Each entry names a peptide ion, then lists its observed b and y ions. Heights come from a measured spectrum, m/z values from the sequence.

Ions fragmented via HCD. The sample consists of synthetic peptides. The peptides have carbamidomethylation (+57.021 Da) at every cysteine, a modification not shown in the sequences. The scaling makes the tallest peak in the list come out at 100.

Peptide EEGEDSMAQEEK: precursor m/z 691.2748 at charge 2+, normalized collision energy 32
m/z=937.393, intensity=100, id=y8 | m/z=604.294, intensity=95, id=y5 | m/z=1123.457, intensity=79, id=y10 | m/z=822.366, intensity=72, id=y7 | m/z=735.334, intensity=46, id=y6 | m/z=533.257, intensity=35, id=y4 | m/z=405.198, intensity=33, id=y3 | m/z=259.092, intensity=32, id=b2 | m/z=276.155, intensity=26, id=y2 | m/z=147.113, intensity=22, id=y1 |
m/z=1066.436, intensity=15, id=y9 | m/z=316.114, intensity=5, id=b3 | m/z=977.352, intensity=3, id=b9 | m/z=445.157, intensity=3, id=b4 | m/z=1252.500, intensity=2, id=y11 | m/z=560.183, intensity=1, id=b5

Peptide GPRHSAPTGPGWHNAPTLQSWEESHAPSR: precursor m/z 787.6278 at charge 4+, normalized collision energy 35
m/z=359.204, intensity=100, id=y3 | m/z=430.241, intensity=86, id=y4 | m/z=783.374, intensity=79, id=y7 | m/z=912.417, intensity=72, id=y8 | m/z=762.366, intensity=69, id=b15++ | m/z=654.332, intensity=68, id=y6 | m/z=606.311, intensity=68, id=b6 | m/z=861.416, intensity=63, id=b17++ | m/z=861.433, intensity=63, id=b9 | m/z=1185.528, intensity=51, id=y10 |
m/z=726.848, intensity=42, id=b14++ | m/z=567.300, intensity=38, id=y5 | m/z=175.119, intensity=37, id=y1 | m/z=669.826, intensity=30, id=b13++ | m/z=1098.496, intensity=29, id=y9 | m/z=1201.586, intensity=28, id=b12 | m/z=917.958, intensity=27, id=b18++ | m/z=284.154, intensity=23, id=y5++ | m/z=1015.507, intensity=22, id=b11 | m/z=812.889, intensity=20, id=y14++ |
m/z=981.988, intensity=20, id=b19++ | m/z=601.297, intensity=19, id=b12++ | m/z=804.411, intensity=17, id=b8 | m/z=535.274, intensity=16, id=b5 | m/z=848.408, intensity=16, id=y15++ | m/z=1313.587, intensity=16, id=y11 | m/z=311.183, intensity=15, id=b3 | m/z=1025.504, intensity=12, id=b20++ | m/z=508.257, intensity=12, id=b11++ | m/z=155.081, intensity=10, id=b2 |
m/z=549.752, intensity=10, id=y9++ | m/z=327.670, intensity=10, id=y6++ | m/z=593.268, intensity=10, id=y10++ | m/z=973.959, intensity=10, id=y17++ | m/z=649.642, intensity=10, id=y17+++ | m/z=262.151, intensity=9, id=y2 | m/z=713.839, intensity=9, id=y12++ | m/z=303.659, intensity=8, id=b6++ | m/z=1338.645, intensity=7, id=b13 | m/z=763.026, intensity=7, id=y20+++ |
m/z=1426.671, intensity=7, id=y12 | m/z=392.191, intensity=7, id=y7++ | m/z=456.712, intensity=7, id=y8++ | m/z=352.185, intensity=6, id=b7++ | m/z=508.580, intensity=6, id=b15+++ | m/z=657.297, intensity=6, id=y11++ | m/z=402.709, intensity=6, id=b8++ | m/z=1523.725, intensity=5, id=b15 | m/z=448.242, intensity=5, id=b4 | m/z=574.613, intensity=5, id=b17+++

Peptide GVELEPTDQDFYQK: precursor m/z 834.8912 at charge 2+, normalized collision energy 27
m/z=1141.516, intensity=100, id=y9 | m/z=286.140, intensity=20, id=b3 | m/z=1270.559, intensity=17, id=y10 | m/z=571.262, intensity=17, id=y9++ | m/z=157.097, intensity=15, id=b2 | m/z=399.224, intensity=10, id=b4 | m/z=528.266, intensity=8, id=b5 | m/z=1383.643, intensity=7, id=y11 | m/z=585.303, intensity=6, id=y4 | m/z=828.389, intensity=5, id=y6 |
m/z=1512.685, intensity=4, id=y12 | m/z=438.235, intensity=3, id=y3

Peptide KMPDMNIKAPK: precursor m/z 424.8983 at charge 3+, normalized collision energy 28
m/z=507.276, intensity=100, id=y9++ | m/z=147.113, intensity=53, id=y1 | m/z=244.166, intensity=31, id=y2 | m/z=572.796, intensity=21, id=y10++ | m/z=916.492, intensity=18, id=y8 | m/z=315.203, intensity=18, id=y3 | m/z=443.298, intensity=13, id=y4 | m/z=801.465, intensity=12, id=y7 | m/z=401.236, intensity=10, id=y7++ | m/z=670.425, intensity=9, id=y6 |
m/z=458.750, intensity=9, id=y8++ | m/z=556.382, intensity=7, id=y5 | m/z=260.143, intensity=6, id=b2 | m/z=1013.545, intensity=4, id=y9 | m/z=717.306, intensity=2, id=b6 | m/z=603.263, intensity=2, id=b5 | m/z=335.716, intensity=2, id=y6++ | m/z=278.694, intensity=2, id=y5++

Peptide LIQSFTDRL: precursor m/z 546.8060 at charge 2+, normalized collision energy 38
m/z=866.437, intensity=100, id=y7 | m/z=738.378, intensity=85, id=y6 | m/z=504.278, intensity=37, id=y4 | m/z=288.203, intensity=34, id=y2 | m/z=651.346, intensity=31, id=y5 | m/z=227.175, intensity=15, id=b2 | m/z=403.230, intensity=15, id=y3 | m/z=979.521, intensity=11, id=y8 | m/z=355.234, intensity=3, id=b3 | m/z=326.177, intensity=2, id=y5++ |
m/z=132.102, intensity=1, id=y1

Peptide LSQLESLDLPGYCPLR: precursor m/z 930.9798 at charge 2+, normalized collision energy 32
m/z=862.424, intensity=100, id=y7 | m/z=1290.651, intensity=40, id=y11 | m/z=975.508, intensity=37, id=y8 | m/z=1090.535, intensity=37, id=y9 | m/z=1419.694, intensity=28, id=y12 | m/z=329.182, intensity=21, id=b3 | m/z=1203.619, intensity=14, id=y10 | m/z=1532.778, intensity=12, id=y13 | m/z=385.256, intensity=12, id=y3 | m/z=545.286, intensity=11, id=y4 |
m/z=175.119, intensity=8, id=y1 | m/z=442.266, intensity=7, id=b4 | m/z=571.309, intensity=6, id=b5 | m/z=886.452, intensity=6, id=b8 | m/z=765.371, intensity=5, id=y6 | m/z=201.123, intensity=5, id=b2 | m/z=658.341, intensity=4, id=b6

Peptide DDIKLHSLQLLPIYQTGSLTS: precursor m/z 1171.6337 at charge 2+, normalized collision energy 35
m/z=1276.726, intensity=100, id=b11 | m/z=1163.642, intensity=47, id=b10 | m/z=585.324, intensity=31, id=b5 | m/z=1066.542, intensity=27, id=y10 | m/z=1050.558, intensity=23, id=b9 | m/z=722.383, intensity=22, id=b6 | m/z=922.499, intensity=21, id=b8 | m/z=565.283, intensity=21, id=y6 | m/z=638.867, intensity=21, id=b11++ | m/z=687.393, intensity=19, id=b12++ |
m/z=207.098, intensity=17, id=y2 | m/z=582.325, intensity=15, id=b10++ | m/z=856.405, intensity=14, id=y8 | m/z=693.341, intensity=12, id=y7 | m/z=809.415, intensity=12, id=b7 | m/z=825.467, intensity=12, id=b14++ | m/z=743.935, intensity=11, id=b13++ | m/z=889.496, intensity=8, id=b15++ | m/z=1486.863, intensity=8, id=b13 | m/z=1012.047, intensity=6, id=b18++ |
m/z=344.145, intensity=6, id=b3 | m/z=320.182, intensity=4, id=y3 | m/z=1179.626, intensity=4, id=y11 | m/z=472.240, intensity=4, id=b4 | m/z=940.020, intensity=4, id=b16++ | m/z=1068.589, intensity=4, id=b19++ | m/z=464.235, intensity=3, id=y5 | m/z=231.061, intensity=3, id=b2 | m/z=1373.779, intensity=2, id=b12

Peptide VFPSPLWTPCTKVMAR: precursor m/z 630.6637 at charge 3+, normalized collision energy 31
m/z=730.381, intensity=100, id=y12++ | m/z=962.491, intensity=98, id=y8 | m/z=625.313, intensity=63, id=y10++ | m/z=822.917, intensity=53, id=b14++ | m/z=481.749, intensity=52, id=y8++ | m/z=822.423, intensity=49, id=y14++ | m/z=1063.539, intensity=45, id=y9 | m/z=773.897, intensity=30, id=y13++ | m/z=532.273, intensity=29, id=y9++ | m/z=247.144, intensity=25, id=b2 |
m/z=681.855, intensity=25, id=y11++ | m/z=1249.618, intensity=19, id=y10 | m/z=175.119, intensity=19, id=y1 | m/z=476.265, intensity=5, id=y4 | m/z=705.408, intensity=5, id=y6 | m/z=246.156, intensity=4, id=y2 | m/z=865.438, intensity=4, id=y7

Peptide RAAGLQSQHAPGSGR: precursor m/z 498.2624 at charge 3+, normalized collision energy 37
m/z=473.247, intensity=100, id=y5 | m/z=812.437, intensity=48, id=b8 | m/z=544.284, intensity=45, id=y6 | m/z=475.252, intensity=21, id=b9++ | m/z=469.288, intensity=21, id=b5 | m/z=681.343, intensity=20, id=y7 | m/z=597.347, intensity=18, id=b6 | m/z=684.379, intensity=12, id=b7 | m/z=356.204, intensity=10, id=b4 | m/z=175.119, intensity=7, id=y1 |
m/z=376.194, intensity=6, id=y4 | m/z=510.770, intensity=6, id=b10++ | m/z=237.127, intensity=6, id=y5++ | m/z=341.175, intensity=5, id=y7++ | m/z=299.177, intensity=4, id=b6++ | m/z=299.183, intensity=4, id=b3 | m/z=896.433, intensity=4, id=y9 | m/z=235.148, intensity=4, id=b5++ | m/z=342.693, intensity=2, id=b7++ | m/z=809.401, intensity=2, id=y8

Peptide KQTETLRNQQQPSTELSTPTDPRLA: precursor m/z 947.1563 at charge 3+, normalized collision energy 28
m/z=456.293, intensity=100, id=y4 | m/z=1192.588, intensity=35, id=b21++ | m/z=678.355, intensity=13, id=b11++ | m/z=769.420, intensity=12, id=y7 | m/z=941.984, intensity=9, id=b16++ | m/z=957.500, intensity=9, id=y9 | m/z=885.442, intensity=7, id=b15++ | m/z=985.500, intensity=6, id=b17++ | m/z=614.326, intensity=6, id=b10++ | m/z=1036.024, intensity=6, id=b18++ |
m/z=870.468, intensity=5, id=y8 | m/z=1292.154, intensity=4, id=y23++ | m/z=770.397, intensity=4, id=b13++ | m/z=1070.584, intensity=4, id=y10 | m/z=820.921, intensity=3, id=b14++ | m/z=1355.703, intensity=3, id=b11 | m/z=1356.183, intensity=3, id=y24++ | m/z=1227.644, intensity=3, id=b10 | m/z=742.883, intensity=2, id=y14++ | m/z=257.161, intensity=2, id=b2

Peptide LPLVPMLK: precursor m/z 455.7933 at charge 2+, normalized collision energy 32
m/z=399.251, intensity=100, id=y7++ | m/z=488.290, intensity=79, id=y4 | m/z=211.144, intensity=42, id=b2 | m/z=587.359, intensity=36, id=y5 | m/z=700.443, intensity=31, id=y6 | m/z=797.495, intensity=17, id=y7 | m/z=260.197, intensity=13, id=y2 | m/z=147.113, intensity=12, id=y1 | m/z=651.390, intensity=5, id=b6 | m/z=324.228, intensity=4, id=b3 |
m/z=391.237, intensity=3, id=y3 | m/z=423.297, intensity=2, id=b4 | m/z=244.649, intensity=1, id=y4++ | m/z=520.349, intensity=1, id=b5 | m/z=294.183, intensity=1, id=y5++

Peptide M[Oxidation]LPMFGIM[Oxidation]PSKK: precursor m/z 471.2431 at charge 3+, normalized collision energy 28
m/z=576.301, intensity=100, id=y10++ | m/z=459.293, intensity=40, id=y4 | m/z=923.502, intensity=17, id=y8 | m/z=261.127, intensity=17, id=b2 | m/z=606.328, intensity=16, id=y5 | m/z=693.310, intensity=10, id=b6 | m/z=776.433, intensity=9, id=y7 | m/z=462.255, intensity=8, id=y8++ | m/z=303.668, intensity=7, id=y5++ | m/z=527.775, intensity=7, id=y9++ |
m/z=147.113, intensity=4, id=y1 | m/z=230.150, intensity=4, id=y4++ | m/z=632.843, intensity=4, id=y11++ | m/z=1054.542, intensity=4, id=y9 | m/z=806.394, intensity=4, id=b7 | m/z=275.208, intensity=2, id=y2 | m/z=489.220, intensity=2, id=b4 | m/z=362.240, intensity=2, id=y3 | m/z=388.720, intensity=2, id=y7++ | m/z=360.210, intensity=2, id=y6++ |
m/z=719.412, intensity=2, id=y6 | m/z=358.180, intensity=1, id=b3 | m/z=636.288, intensity=1, id=b5

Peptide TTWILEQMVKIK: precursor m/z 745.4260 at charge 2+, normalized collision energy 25
m/z=644.378, intensity=100, id=y10++ | m/z=988.586, intensity=63, id=y8 | m/z=875.502, intensity=47, id=y7 | m/z=389.182, intensity=37, id=b3 | m/z=1101.670, intensity=32, id=y9 | m/z=502.266, intensity=27, id=b4 | m/z=388.292, intensity=27, id=y3 | m/z=260.197, intensity=22, id=y2 | m/z=147.113, intensity=19, id=y1 | m/z=1343.739, intensity=16, id=b11 |
m/z=1287.749, intensity=15, id=y10 | m/z=615.350, intensity=14, id=b5 | m/z=1102.560, intensity=14, id=b9 | m/z=1003.492, intensity=10, id=b8 | m/z=618.401, intensity=10, id=y5 | m/z=694.902, intensity=9, id=y11++ | m/z=203.103, intensity=9, id=b2 | m/z=744.393, intensity=9, id=b6 | m/z=487.360, intensity=8, id=y4 | m/z=551.339, intensity=7, id=y9++